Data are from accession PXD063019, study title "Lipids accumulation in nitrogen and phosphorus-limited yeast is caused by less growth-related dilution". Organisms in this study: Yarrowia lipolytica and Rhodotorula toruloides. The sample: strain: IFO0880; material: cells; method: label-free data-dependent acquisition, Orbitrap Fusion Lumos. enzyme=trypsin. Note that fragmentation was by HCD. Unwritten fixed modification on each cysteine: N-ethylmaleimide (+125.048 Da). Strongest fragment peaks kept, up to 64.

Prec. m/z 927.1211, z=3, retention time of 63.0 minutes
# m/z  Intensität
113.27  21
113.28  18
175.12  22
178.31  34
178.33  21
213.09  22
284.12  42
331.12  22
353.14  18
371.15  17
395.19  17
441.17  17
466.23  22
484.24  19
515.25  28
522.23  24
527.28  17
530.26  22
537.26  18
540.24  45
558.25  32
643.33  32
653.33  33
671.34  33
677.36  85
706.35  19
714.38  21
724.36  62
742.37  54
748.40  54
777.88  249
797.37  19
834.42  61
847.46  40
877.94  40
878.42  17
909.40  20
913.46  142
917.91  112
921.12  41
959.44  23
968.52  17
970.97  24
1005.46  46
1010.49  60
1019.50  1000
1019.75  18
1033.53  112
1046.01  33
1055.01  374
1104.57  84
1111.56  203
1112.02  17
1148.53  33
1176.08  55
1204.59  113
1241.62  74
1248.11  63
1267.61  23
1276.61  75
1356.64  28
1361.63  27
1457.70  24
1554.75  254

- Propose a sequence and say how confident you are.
  AGVGSGELAPDASLPTDHAGEVAPEYIR
Reliability: 99%

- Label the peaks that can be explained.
  y1 175.12
internal-PD 213.09
internal-APD 284.12
internal-GSGE 331.12
internal-PDAS 371.15
internal-PDASL 484.24
internal-PTDHA 522.23
a7 530.26
b7-18 540.24
b7 558.25
b8-18 653.33
b8 671.34
y5 677.36
a9 714.38
b9-18 724.36
b9 742.37
y6 748.40
y14^2 777.88
y15^2 834.42
y7 847.46
y16^2 877.94
y17^2 913.46
precursor-18^3 921.12
y18^2 970.97
y19-18^2 1010.49
y19^2 1019.50
y9 1033.53
y20-18^2 1046.01
y20^2 1055.01
y10 1104.57
y21^2 1111.56
y22^2 1176.08
y23^2 1204.59
y11 1241.62
y24^2 1248.11
y25-18^2 1267.61
y25^2 1276.61
y12 1356.64
y13 1457.70
y14 1554.75

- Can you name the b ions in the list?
  b7, b8 and b9.

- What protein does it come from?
  RHTO0S06e08416g1_1 (RHTO0S_06e08416g, A0A061AXN8, Rhodotorula toruloides), residues 1069 to 1096 (other genes whose proteins hold it: 2).